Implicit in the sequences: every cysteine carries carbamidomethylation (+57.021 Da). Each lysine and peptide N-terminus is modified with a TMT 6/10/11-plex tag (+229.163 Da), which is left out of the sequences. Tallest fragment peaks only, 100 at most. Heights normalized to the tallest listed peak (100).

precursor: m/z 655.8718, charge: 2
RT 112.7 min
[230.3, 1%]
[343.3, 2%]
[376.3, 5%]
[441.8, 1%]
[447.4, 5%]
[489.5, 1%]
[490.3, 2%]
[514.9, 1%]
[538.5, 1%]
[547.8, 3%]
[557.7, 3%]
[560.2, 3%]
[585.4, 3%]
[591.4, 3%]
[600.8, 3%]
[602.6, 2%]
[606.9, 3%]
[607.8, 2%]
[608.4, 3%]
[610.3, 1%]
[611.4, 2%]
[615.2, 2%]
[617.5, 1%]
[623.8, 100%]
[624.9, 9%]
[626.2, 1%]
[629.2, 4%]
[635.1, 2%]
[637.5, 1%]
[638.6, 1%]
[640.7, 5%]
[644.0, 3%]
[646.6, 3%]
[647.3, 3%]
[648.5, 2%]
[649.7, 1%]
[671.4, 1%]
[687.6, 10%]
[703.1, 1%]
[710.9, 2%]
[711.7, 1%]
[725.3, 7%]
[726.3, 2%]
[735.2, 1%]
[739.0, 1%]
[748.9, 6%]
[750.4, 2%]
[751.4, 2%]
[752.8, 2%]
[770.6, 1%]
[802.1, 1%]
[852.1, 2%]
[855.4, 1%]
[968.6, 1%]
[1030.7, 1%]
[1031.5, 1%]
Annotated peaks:
585.4 → b3
ID: LLEYLGAM[Oxidation]R
Estimated probability: 65%
Not ruled out: something else (confidence 35%)
Precursor neutral mass: 1309.729 Da

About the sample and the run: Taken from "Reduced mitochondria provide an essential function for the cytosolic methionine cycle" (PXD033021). Organism(s): Paratrimastix pyriformis. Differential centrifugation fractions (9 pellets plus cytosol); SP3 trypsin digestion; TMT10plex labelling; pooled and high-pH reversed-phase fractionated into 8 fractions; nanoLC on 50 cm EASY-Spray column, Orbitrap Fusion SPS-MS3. The proteins underwent trypsin digestion. Which instrument and fragmentation? Orbitrap Fusion and CID. Fragment masses are of low resolution, good to about 0.5 m/z.